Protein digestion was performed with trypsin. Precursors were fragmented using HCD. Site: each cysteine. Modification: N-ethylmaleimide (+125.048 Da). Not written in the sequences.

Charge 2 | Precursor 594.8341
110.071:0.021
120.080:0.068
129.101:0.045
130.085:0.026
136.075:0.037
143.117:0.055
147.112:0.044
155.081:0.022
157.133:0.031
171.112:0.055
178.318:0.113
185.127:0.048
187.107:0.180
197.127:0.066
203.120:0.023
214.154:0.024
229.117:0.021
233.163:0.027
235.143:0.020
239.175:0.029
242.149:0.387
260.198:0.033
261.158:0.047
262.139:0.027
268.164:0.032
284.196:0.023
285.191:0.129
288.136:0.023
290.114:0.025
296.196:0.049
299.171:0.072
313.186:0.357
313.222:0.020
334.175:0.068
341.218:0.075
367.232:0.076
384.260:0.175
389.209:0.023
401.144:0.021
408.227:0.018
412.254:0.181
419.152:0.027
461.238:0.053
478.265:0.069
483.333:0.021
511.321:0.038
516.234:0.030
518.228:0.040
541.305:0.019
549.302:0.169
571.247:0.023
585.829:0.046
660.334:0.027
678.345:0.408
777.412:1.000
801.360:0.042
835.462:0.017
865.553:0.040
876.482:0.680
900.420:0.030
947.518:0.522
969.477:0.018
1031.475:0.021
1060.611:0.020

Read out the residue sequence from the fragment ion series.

The precursor m/z of 594.8341 at charge 2+ translates to a neutral mass of 1187.654 Da.

Starting from water plus a proton (19.018), the y series reads from the C-terminus:
y1 147.112: +128.094 = K
y2 260.198: +113.086 = L/I
y? 478.265: +218.067 = possibly A + M(+15.99), or M + S
y? 549.302: +71.037 = A
y? 678.345: +129.043 = E
y? 777.412: +99.067 = V
y? 876.482: +99.070 = V
y? 947.518: +71.036 = A
y? 1060.611: +113.093 = L/I
From the last y ion to the whole peptide (MH+): 128.05 = possibly Q, or A + G

For the b series, read from the N-terminus and start from a proton (1.007):
b? 242.149: +241.142 = possibly L/I + Q
b? 313.186: +71.037 = A
b? 412.254: +99.068 = V
b? 511.321: +99.067 = V

Partial sequence: (128.05 Da)LAVVEA(218.067 Da)LK. Leu and Ile weigh the same, so both are written L.

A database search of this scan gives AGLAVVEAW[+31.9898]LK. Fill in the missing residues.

- AG: calculated 128.059, observed 128.05
- W[+31.9898]: calculated 218.069, observed 218.067
Whole peptide: calculated 1187.655 Da, measured 1187.654.

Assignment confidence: very likely
Assignments: y1-H2O 129.101, y1-NH3 130.085, GL-CO internal 143.117, y1 147.112, LA-CO internal 157.133, GL internal 171.112, LA internal 185.127, a3 214.154, VE internal 229.117, b3 242.149, y2 260.198, LAV internal 284.196, a4 285.191, AW[+31.9898] internal 290.114, b4 313.186, GLAV internal 341.218, a5 384.260, y6²⁺ 389.209, EAW[+31.9898]-H2O internal 401.144, b5 412.254, EAW[+31.9898] internal 419.152, y3-NH3 461.238, y3 478.265, b6 511.321, y4 549.302, parent-H2O²⁺ 585.829, y5-H2O 660.334, y5 678.345, y6 777.412, y7 876.482, y8 947.518, y9 1060.611